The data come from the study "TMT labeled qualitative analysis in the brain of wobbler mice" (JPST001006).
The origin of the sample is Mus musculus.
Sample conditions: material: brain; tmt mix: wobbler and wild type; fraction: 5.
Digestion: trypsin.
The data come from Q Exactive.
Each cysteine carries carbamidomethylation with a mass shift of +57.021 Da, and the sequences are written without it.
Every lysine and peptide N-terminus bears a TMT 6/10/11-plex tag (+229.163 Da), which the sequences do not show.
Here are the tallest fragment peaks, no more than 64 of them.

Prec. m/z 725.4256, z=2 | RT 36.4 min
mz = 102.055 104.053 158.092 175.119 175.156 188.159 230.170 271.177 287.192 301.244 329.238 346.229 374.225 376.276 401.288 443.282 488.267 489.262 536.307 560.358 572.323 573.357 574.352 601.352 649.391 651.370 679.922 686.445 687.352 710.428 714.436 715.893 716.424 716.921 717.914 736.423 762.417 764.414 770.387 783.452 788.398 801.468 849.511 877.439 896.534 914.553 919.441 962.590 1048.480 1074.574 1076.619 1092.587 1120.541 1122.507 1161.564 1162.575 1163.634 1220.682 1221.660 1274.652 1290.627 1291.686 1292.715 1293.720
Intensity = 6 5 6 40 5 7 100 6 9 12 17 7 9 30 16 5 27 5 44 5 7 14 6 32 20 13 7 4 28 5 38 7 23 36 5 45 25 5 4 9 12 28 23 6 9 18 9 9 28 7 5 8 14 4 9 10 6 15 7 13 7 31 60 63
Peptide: GSNLLSICK (0.99)
Elemental formula: C57[13C]8H114N14[15N]2O18S; Intensity explained: 49%; Protein: Myelin proteolipid protein (Plp1, P60202); Species: Mus musculus; Peptide ends: one end was not made by the enzyme
Marked peaks:
376.28	y1
536.31	y2
649.39	y3
736.42	y4
849.51	y5
962.59	y6
287.19	b1
374.23	b2
488.27	b3
601.35	b4
714.44	b5
801.47	b6
914.55	b7
1074.57	b8
783.45	b6-H2O
896.53	b7-H2O
346.23	a2
573.36	a4
686.45	a5
716.42	parent-H2O(2+)
716.92	parent-NH3(2+)
230.17	whole tag